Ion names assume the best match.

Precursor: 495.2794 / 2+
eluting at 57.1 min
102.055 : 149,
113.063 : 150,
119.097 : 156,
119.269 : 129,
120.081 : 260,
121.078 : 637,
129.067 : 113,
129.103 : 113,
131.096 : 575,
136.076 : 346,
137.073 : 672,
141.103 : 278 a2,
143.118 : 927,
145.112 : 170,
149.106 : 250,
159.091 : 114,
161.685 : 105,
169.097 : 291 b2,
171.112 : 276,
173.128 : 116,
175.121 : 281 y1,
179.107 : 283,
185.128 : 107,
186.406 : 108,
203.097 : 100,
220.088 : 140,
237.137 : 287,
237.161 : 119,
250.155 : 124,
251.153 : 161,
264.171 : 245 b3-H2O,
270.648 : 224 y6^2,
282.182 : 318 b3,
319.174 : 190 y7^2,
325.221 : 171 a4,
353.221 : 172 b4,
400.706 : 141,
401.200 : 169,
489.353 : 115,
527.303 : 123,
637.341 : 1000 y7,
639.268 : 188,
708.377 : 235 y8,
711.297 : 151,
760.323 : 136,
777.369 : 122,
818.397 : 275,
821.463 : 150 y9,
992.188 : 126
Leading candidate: APLAPPPGGGR (confidence 0.99)
PTMs: none; Calculated mass: 988.5454 Da; Backbone bonds with an ion: 5 of 10; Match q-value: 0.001; From protein: NECAP PHear domain-containing protein (LOC112289754, A0A2K1JPI3); Organism: Physcomitrium patens; Precursor neutral mass: 988.544 Da

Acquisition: The sample analysed here came from Physcomitrium patens. The study asks how loss of the plastid/mitochondrial glutathione reductase GR1 affects the moss proteome and redox balance. Wild-type background (redox sensor line) and gr1 knockout protonema were metabolically labelled with 15N and mixed, under low light or after 1 h of high light, with one label swap per light condition. Recorded for this sample: material: protonema; treatment: low light; mixed genotypes: wild type background (plastid roGFP2 sensor line) and gr1 knockout. The sample was digested using trypsin. Spectra were recorded on Q Exactive using HCD fragmentation.